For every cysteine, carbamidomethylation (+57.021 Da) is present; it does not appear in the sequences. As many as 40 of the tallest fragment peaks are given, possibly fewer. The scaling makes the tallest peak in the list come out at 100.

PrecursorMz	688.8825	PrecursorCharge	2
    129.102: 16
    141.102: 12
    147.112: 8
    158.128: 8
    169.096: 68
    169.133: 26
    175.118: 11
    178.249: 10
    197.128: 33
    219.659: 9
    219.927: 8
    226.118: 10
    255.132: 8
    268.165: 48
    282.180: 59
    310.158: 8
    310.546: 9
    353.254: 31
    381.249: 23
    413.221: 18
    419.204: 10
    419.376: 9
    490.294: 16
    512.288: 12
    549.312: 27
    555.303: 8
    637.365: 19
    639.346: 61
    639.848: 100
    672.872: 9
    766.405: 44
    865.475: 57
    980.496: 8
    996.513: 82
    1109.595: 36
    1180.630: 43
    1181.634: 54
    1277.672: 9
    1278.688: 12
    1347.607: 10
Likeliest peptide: VPAIMVEFTNKK
Match probability: 99%
Modifications: none | Formula: C63H105N15O17S | Monoisotopic mass: 1375.7534 Da | Backbone bonds with an ion: 9 of 11 | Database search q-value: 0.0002 | Order not fixed by the main ion series: T9-K11
Identified fragments: 129.102 [y1-H2O+], 141.102 [internal PA-CO], 147.112 [y1+], 169.096 [internal PA], 169.133 [a2+], 197.128 [b2+], 268.165 [b3+], 282.180 [internal PAI], 353.254 [a4+], 381.249 [b4+], 413.221 [internal PAIM], 490.294 [y4+], 512.288 [b5+], 555.303 [y9++], 637.365 [y5+], 639.346 [y11++], 766.405 [y6+], 865.475 [y7+], 996.513 [y8+], 1109.595 [y9+], 1180.630 [y10+], 1181.634 [y10+ 13C]

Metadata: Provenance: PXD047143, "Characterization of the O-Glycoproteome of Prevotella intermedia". The sample was obtained from Prevotella intermedia ATCC 25611 = DSM 20706. Sample details: strain: ATCC 25611. Digestion: trypsin. Analysis was carried out on Orbitrap Fusion Lumos.